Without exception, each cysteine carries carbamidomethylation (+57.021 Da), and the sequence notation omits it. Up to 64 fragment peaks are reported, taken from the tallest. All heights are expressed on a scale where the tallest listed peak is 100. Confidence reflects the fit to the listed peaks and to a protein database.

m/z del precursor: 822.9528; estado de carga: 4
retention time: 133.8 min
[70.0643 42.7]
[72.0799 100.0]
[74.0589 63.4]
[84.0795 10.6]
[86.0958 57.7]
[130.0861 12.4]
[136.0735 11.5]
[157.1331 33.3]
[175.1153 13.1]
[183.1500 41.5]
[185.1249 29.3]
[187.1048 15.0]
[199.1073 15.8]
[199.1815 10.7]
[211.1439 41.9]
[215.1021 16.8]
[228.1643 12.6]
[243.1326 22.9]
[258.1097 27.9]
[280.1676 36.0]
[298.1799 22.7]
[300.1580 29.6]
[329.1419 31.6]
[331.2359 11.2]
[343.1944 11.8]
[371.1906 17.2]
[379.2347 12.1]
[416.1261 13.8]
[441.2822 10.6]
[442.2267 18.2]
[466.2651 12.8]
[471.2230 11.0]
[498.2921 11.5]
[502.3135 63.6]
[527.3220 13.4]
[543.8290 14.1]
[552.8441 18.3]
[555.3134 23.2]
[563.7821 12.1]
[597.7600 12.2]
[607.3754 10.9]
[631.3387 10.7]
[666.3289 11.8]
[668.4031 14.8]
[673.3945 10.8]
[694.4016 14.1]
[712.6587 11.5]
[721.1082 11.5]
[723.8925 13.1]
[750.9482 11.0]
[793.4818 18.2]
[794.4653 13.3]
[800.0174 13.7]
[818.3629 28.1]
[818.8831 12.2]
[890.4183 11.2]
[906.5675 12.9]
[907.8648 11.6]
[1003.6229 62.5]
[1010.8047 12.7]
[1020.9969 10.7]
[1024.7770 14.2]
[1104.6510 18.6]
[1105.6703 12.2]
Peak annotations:
mz,ion
74.0589,y1++ +K
331.2359,y3 +LA
607.3754,y5 +YI
694.4016,y6 +S
793.4818,y7 +V
906.5675,y8 +I
1003.6229,y9 +P
502.3135,y9++
1104.6510,y10 +T
552.8441,y10++
750.9482,y14++
185.1249,b2 +AL
300.1580,b3 +D
371.1906,b4 +A
442.2267,b5 +A
555.3134,b6 +L
668.4031,b7 +L
130.0861,y1-NH3
543.8290,y10-H2O++
157.1331,a2
343.1944,a4
527.3220,a6
183.1500,internal-PL-CO
199.1073,internal-TP
211.1439,internal-PL
243.1326,internal-LE
258.1097,internal-DAA
498.2921,internal-PLSVT
673.3945,internal-PIVSYI
70.0643,imm. P
72.0799,imm. V
84.0795,imm. K-NH3
86.0958,imm. L/I
136.0735,imm. Y
What it could be: {"ALDAALLEYGDSLGHVYPLSVTPIVSYILAK": "firm, 99%"}
Modifications: none
Chemical formula: C154H242N34O45
Monoisotopic mass: 3287.7693 Da
Precursor mass error: +3.9 ppm

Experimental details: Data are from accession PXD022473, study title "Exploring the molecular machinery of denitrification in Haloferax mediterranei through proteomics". The sample originates from Haloferax mediterranei ATCC 33500. Protease for the digest: trypsin. The experiment used CID for fragmentation.